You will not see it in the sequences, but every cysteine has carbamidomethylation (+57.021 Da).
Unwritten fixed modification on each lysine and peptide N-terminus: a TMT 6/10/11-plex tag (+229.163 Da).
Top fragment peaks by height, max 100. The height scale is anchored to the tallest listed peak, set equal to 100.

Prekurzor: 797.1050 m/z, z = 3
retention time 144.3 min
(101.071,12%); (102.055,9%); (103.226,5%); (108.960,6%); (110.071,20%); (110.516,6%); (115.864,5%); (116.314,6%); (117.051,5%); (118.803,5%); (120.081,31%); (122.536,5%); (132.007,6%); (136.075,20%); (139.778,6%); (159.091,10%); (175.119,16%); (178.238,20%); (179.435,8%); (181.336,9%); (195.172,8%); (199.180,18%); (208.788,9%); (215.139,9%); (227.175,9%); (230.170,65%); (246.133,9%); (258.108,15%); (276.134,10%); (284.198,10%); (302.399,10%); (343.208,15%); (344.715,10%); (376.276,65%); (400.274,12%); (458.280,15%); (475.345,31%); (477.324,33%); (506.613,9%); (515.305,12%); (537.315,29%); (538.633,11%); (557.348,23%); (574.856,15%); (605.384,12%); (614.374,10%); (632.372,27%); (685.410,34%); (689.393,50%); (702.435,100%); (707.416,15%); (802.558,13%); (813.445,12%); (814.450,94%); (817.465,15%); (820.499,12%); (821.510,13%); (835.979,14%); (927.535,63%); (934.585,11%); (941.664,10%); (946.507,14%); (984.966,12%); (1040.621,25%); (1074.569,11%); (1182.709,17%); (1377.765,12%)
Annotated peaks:
* 101.07 = immonium Q
* 102.06 = immonium E
* 120.08 = immonium F
* 199.18 = int(IL-CO)
* 227.18 = int(IL)
* 230.17 = whole tag
* 258.11 = int(QE)
* 276.13 = int(QF)
* 343.21 = y4-NH3 2+
* 376.28 = y1
* 458.28 = b2
* 477.32 = y2
* 557.35 = b3
* 605.38 = y3
* 685.41 = b4
* 702.44 = y4
* 814.45 = b5
* 817.47 = y5
* 927.54 = b6
* 946.51 = y6
* 1040.62 = b7
* 1074.57 = y7
Rank 1: EVVQEILQFQEDPQTK
Conf.: confident
Next best: nothing close
PTMs: only the fixed ones
Mass error: -0.4 ppm
Intensity explained: 55%
Backbone bonds with an ion: 13 of 15
Protein's organism: Felis catus
Neutral mass: 2388.293 Da
Order not shown by the fragments: E1-V2, Q8-F9

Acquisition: The sample was sourced from Felis catus. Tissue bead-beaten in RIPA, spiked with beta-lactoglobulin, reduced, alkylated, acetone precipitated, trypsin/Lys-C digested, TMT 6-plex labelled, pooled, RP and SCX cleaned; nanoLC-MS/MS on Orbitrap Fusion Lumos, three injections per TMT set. Experimental condition: material: kidney medulla. Digestion was done with trypsin. The instrument was Orbitrap Fusion Lumos.